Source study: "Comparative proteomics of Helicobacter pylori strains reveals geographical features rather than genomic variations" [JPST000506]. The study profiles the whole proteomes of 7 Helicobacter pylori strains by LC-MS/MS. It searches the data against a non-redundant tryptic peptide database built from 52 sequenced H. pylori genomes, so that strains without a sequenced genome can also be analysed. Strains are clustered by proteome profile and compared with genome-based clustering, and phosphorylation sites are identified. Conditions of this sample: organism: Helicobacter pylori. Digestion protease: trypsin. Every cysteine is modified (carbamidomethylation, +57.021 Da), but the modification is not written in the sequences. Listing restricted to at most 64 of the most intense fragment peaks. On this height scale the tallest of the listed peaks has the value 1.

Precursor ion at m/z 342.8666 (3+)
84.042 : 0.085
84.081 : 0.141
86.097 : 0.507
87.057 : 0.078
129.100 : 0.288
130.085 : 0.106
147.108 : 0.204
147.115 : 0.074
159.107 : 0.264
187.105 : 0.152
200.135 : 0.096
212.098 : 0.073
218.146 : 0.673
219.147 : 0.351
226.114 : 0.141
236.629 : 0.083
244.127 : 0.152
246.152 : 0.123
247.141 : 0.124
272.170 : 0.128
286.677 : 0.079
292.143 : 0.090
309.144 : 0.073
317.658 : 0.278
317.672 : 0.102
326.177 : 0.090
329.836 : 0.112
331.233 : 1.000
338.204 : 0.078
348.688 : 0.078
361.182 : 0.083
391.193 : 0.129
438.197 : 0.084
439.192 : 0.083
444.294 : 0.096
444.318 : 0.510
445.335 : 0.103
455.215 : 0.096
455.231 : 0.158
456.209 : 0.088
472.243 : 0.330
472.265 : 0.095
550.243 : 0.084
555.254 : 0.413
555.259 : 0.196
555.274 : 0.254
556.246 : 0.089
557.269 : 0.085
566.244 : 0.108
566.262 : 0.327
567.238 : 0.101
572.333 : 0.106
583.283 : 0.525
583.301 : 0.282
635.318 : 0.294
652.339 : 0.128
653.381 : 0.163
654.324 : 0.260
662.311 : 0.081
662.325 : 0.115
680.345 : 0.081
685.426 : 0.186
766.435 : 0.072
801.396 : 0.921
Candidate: KDPNQLIAK (99%)
Mods: none; Formula: C45H79N13O14; Calculated mass: 1025.5869 Da; Backbone bonds with an ion: 6 of 8; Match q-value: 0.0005; Source protein: Epoxyqueuosine reductase QueH (queH, O24926); Taxon: Helicobacter pylori; Neutral mass: 1025.578 Da; Order taken from the database: K1-D2, P3-N4
Peak labels:
84.081 → immonium K-NH3
86.097 → immonium L/I
87.057 → immonium N
129.100 → y1-H2O
130.085 → y1-NH3
147.115 → y1
218.146 → y2
244.127 → b2
292.143 → b5++
331.233 → y3
348.688 → b6++
438.197 → b4-NH3
444.318 → y4
455.231 → b4
566.262 → b5-NH3
583.283 → b5
766.435 → y7-NH3